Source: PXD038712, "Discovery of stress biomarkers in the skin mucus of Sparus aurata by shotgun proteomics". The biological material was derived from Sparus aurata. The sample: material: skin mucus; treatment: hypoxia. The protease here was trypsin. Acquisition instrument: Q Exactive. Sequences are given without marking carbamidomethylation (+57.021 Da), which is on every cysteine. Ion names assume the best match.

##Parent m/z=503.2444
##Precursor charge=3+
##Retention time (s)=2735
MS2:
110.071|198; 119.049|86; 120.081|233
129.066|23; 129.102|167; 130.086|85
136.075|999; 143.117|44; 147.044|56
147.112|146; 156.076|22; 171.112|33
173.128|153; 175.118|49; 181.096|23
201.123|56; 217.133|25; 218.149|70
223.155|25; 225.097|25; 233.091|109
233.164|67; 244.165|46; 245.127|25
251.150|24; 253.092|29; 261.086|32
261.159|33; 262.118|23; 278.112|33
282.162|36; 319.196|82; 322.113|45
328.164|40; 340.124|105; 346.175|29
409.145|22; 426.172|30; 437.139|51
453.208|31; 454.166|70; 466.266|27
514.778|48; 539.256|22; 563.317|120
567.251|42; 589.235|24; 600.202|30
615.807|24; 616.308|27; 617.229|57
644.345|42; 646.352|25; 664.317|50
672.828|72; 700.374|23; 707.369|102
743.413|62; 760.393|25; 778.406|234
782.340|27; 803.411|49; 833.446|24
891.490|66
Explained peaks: 147.112 y1 +K, 218.149 y2 +A, 319.196 y3 +T, 466.266 y4 +F, 563.317 y5 +P, 282.162 y5^2, 707.369 y7 +GS, 778.406 y8 +A, 891.490 y9 +I, 514.778 y10^2 +H, 615.807 y12^2 +SD, 672.828 y13^2 +N, 278.112 b2 +YN, 617.229 b5 +SDH, 129.102 y1-18, 130.086 y1-17, 201.123 y2-17, 760.393 y8-18, 664.317 y13-17^2, 261.086 b2-17, 600.202 b5-17, 589.235 a5, 129.066 int AG, 217.133 int PF-28, 223.155 int HI-28, 225.097 int DH-28, 245.127 int PF, 251.150 int HI, 253.092 int DH, 322.113 int SDH-18, 328.164 int PFT-18, 340.124 int SDH, 346.175 int PFT, 453.208 int SDHI, 454.166 int NSDH, 110.071 immonium H, 120.081 immonium F, 136.075 immonium Y, 616.308 y12^2 M+1
Possible peptides: {"YNSDHIAGSPFTAK": "firm"}
Modified residues: none
Elemental formula: C67H98N18O22
Monoisotopic mass: 1506.7103 Da
Precursor mass error: +0.7 ppm
Intensity explained: 75%
Bond coverage: 11 of 13
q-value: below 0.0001
Taxon: Sparus aurata